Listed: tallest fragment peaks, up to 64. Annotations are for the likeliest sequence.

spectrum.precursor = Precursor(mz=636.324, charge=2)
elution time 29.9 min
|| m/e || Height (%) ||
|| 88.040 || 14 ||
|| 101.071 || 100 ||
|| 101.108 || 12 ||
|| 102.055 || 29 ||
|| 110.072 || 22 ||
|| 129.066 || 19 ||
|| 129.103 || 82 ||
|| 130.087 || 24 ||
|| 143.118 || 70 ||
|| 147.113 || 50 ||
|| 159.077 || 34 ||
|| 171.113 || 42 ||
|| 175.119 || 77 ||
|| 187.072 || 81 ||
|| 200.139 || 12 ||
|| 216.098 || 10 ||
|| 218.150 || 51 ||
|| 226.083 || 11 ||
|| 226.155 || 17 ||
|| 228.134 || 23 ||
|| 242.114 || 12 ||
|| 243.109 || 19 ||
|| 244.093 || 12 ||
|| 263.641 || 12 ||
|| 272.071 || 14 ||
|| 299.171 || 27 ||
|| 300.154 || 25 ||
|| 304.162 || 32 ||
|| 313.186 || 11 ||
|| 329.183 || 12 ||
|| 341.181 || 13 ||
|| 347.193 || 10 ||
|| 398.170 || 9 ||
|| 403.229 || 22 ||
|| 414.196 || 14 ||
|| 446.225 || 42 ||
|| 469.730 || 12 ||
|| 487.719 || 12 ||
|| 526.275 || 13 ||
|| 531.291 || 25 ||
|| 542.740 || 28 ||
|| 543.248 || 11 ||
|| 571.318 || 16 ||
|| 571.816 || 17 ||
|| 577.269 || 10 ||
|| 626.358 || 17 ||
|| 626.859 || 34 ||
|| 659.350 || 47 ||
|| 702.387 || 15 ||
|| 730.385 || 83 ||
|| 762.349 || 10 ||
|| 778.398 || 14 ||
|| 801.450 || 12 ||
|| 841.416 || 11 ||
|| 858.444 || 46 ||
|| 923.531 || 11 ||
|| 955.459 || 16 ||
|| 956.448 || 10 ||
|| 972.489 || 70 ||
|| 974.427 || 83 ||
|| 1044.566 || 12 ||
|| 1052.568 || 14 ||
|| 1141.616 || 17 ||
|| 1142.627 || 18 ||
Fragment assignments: 175.119 y1, 304.162 y2, 403.229 y3, 531.291 y4, 659.350 y5, 730.385 y6, 858.444 y7, 972.489 y8, 187.072 b2, 300.154 b3, 414.196 b4, 841.416 y7-NH3, 955.459 y8-NH3, 88.040 a1, 159.077 a2, 299.171 int(ALN), 101.071 Q immonium, 102.055 E immonium
ID: DALNQAQQVER (prob. 99%)
Mods: none
Backbone bonds with an ion: 9 of 10
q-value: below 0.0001
Order taken from the database: D1-A2
Probable co-eluting peptide: KPGSVVAAAAAEAK (2+, m/z 635.37): 147.113 y1, 218.150 y2, 226.155 b2, 347.193 y3, 801.450 y9, 923.531 b11, 1044.566 y12, 1141.616 y13

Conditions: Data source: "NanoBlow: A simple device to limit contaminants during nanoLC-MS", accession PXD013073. Species of origin: Mus musculus. Recorded for this sample: material: brain tryptic digest; dose: 100 ng peptide injected. Protease for the digest: trypsin. Spectra from Q Exactive, fragmentation method HCD.